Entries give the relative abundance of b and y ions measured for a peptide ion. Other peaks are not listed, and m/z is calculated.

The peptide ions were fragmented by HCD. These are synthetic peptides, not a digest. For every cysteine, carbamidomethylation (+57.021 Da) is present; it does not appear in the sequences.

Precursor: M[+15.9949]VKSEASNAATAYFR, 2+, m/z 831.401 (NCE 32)
1415.691   27 <y13>
1287.596   100 <y12>
1200.564   33 <y11>
1071.522   50 <y10>
1000.485   42 <y9>
913.453   16 <y8>
863.393   2 <b8>
799.410   45 <y7>
757.884   4 <y14(2+)>
728.373   19 <y6>
708.349   43 <y13(2+)>
662.318   5 <b6>
657.336   15 <y5>
591.281   7 <b5>
556.288   17 <y4>
485.251   8 <y3>
462.238   6 <b4>
375.206   6 <b3>
322.187   7 <y2>
247.111   25 <b2>
175.119   16 <y1>

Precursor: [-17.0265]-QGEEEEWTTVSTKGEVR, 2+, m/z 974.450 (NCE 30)
1674.713   8 <b15>
1392.712   20 <y12>
1263.669   55 <y11>
1077.590   96 <y10>
976.542   71 <y9>
972.358   12 <b8>
875.495   38 <y8>
871.310   31 <b7>
776.426   100 <y7>
761.381   10 <y13(2+)>
696.859   13 <y12(2+)>
689.394   20 <y6>
685.231   75 <b6>
632.338   26 <y11(2+)>
588.346   10 <y5>
556.189   52 <b5>
539.299   8 <y10(2+)>
488.775   5 <y9(2+)>
460.251   32 <y4>
427.146   29 <b4>
403.230   4 <y3>
298.103   22 <b3>
274.187   28 <y2>
175.119   16 <y1>

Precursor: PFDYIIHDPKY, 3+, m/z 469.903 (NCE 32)
1163.573   2 <y9>
1048.546   3 <y8>
1001.473   5 <b8>
885.483   7 <y7>
772.399   14 <y6>
749.387   6 <b6>
659.315   21 <y5>
655.824   4 <y10(2+)>
636.303   23 <b5>
582.290   2 <y9(2+)>
524.777   4 <y8(2+)>
523.219   51 <b4>
522.256   9 <y4>
501.240   28 <b8(2+)>
443.727   7 <b7(2+)>
407.229   100 <y3>
386.703   1 <y6(2+)>
360.155   57 <b3>
330.161   7 <y5(2+)>
310.176   32 <y2>
245.128   17 <b2>
182.081   32 <y1>

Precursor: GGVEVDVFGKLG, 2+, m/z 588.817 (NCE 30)
1062.583   1 <y10>
988.510   6 <b10>
963.515   35 <y9>
860.415   5 <b9>
834.472   51 <y8>
803.393   9 <b8>
735.404   76 <y7>
656.325   15 <b7>
620.377   27 <y6>
557.257   21 <b6>
531.795   1 <y10(2+)>
521.308   73 <y5>
442.230   29 <b5>
374.240   70 <y4>
343.161   100 <b4>
317.218   29 <y3>
310.692   1 <y6(2+)>
214.119   84 <b3>
189.123   31 <y2>
115.050   3 <b2>

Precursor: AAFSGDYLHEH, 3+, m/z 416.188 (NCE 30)
957.406   88 <y8>
870.374   60 <y7>
813.353   18 <y6>
698.326   63 <y5>
552.741   16 <y9(2+)>
535.262   47 <y4>
479.207   98 <y8(2+)>
435.691   47 <y7(2+)>
422.178   100 <y3>
407.180   26 <y6(2+)>
349.666   25 <y5(2+)>
285.119   67 <y2>
156.077   61 <y1>
143.081   77 <b2>

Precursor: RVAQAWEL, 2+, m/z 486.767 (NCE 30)
841.432   65 <b7>
712.389   99 <b6>
526.310   100 <b5>
455.272   27 <b4>
447.224   2 <y3>
421.219   7 <b7(2+)>
356.698   10 <b6(2+)>
327.214   4 <b3>
263.658   2 <b5(2+)>
261.145   22 <y2>
256.177   2 <b2>
228.140   4 <b4(2+)>
132.102   32 <y1>